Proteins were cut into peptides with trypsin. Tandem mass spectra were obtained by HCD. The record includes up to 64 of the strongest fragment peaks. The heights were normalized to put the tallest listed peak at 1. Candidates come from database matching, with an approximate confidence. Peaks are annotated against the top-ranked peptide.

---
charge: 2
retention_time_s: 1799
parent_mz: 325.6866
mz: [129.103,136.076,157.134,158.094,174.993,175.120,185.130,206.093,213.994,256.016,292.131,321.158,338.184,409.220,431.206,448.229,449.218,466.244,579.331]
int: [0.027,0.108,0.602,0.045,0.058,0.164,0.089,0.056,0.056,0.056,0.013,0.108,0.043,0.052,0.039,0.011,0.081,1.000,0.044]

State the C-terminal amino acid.
Arginine, symbol R.

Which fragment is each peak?
136.076,Y immonium
157.134,a2
158.094,y1-17
175.120,y1
185.130,b2
292.131,internal GAY
321.158,y2-17
338.184,y2
409.220,y3
449.218,y4-17
466.244,y4
579.331,y5

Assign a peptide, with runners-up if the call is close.
1. ALGAYR (high)

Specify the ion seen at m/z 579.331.
The ion at m/z 579.331 is y5, corresponding to the last 5 residues (LGAYR), charge 1+.

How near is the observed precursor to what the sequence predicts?
Theory gives m/z 325.6847; the error is then +6.0 ppm.

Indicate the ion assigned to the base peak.
It is y4 at m/z 466.244: the last 4 residues (GAYR), charge 1+.

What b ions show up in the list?
b2.